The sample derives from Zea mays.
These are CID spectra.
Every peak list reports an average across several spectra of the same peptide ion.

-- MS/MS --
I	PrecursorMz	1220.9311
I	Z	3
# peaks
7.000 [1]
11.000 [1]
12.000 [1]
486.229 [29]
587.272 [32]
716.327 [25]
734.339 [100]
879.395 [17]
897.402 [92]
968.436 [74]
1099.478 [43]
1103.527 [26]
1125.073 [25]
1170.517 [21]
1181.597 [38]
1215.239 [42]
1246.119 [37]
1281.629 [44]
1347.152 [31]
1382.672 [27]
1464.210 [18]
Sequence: VWAETFYAMAENNVMFEGILLKPSM(+15.99)VTPGAEAK [0.85] or anything else [0.15]
Calculated monoisotopic mass: 3659.7714 Da
Intensity explained: 96%
Peak identities: [(486.229, "b4"), (587.272, "b5"), (716.327, "b6-H2O"), (734.339, "b6"), (879.395, "b7-H2O"), (897.402, "b7"), (968.436, "b8"), (1099.478, "b9"), (1103.527, "y11"), (1170.517, "b10"), (1181.597, "y22(2+)"), (1215.239, "precursor-NH3(3+)"), (1246.119, "y23(2+)"), (1281.629, "y24(2+)"), (1347.152, "y25(2+)"), (1382.672, "y26(2+)"), (1464.210, "y27(2+)")]